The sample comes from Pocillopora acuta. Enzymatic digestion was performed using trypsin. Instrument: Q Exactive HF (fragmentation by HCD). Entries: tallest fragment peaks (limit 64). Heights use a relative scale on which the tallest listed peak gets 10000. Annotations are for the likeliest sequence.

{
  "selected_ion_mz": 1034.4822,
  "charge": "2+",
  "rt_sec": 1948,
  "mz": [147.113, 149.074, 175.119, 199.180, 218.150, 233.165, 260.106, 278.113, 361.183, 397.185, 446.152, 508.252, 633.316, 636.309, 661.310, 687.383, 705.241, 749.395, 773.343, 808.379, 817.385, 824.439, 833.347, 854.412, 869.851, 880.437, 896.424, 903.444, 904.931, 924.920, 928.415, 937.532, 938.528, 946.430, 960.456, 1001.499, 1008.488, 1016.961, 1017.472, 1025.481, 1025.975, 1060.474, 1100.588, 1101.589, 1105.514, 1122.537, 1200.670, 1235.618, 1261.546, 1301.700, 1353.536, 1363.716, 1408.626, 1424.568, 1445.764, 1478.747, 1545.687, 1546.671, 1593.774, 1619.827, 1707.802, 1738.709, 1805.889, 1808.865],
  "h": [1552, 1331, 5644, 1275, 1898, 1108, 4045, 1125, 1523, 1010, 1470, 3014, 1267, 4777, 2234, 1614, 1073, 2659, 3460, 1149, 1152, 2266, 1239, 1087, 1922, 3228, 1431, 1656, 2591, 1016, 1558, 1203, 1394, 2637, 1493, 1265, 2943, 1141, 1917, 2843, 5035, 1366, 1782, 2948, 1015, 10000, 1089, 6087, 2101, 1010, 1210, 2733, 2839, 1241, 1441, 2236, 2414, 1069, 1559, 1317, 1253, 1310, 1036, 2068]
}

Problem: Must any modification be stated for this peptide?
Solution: No, none.

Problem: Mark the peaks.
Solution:
y1: 175.119
y3: 361.183
y4: 508.252
y5: 636.309
y6: 749.395
y7: 880.437
y8: 1008.488
y9: 1122.537
y10: 1235.618
y11: 1363.716
y12: 1478.747
y13: 1593.774
y15: 1808.865
y15^2: 904.931
b2: 260.106
b7: 833.347
b8: 946.430
b9: 1060.474
b14: 1707.802
y9-NH3: 1105.514
y15-NH3^2: 896.424
y16-NH3^2: 960.456
b8-H2O: 928.415
precursor-H2O^2: 1025.481
precursor-NH3^2: 1025.975
int. TNDD: 446.152

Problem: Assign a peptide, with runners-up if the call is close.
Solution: {"MQTNDDKINQMIQFADR": 0.99}

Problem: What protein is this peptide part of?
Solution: Spectrin beta chain (PMEA_00014507, A0AAU9X0S5, Pocillopora meandrina), residues 1260 to 1276.

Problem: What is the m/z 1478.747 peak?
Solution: The peak at m/z 1478.747 belongs to y12, i.e. the last 12 residues (DKINQMIQFADR), charge 1+.

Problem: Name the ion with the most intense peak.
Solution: The peak at m/z 1122.537 belongs to y9, i.e. the last 9 residues (NQMIQFADR), charge 1+.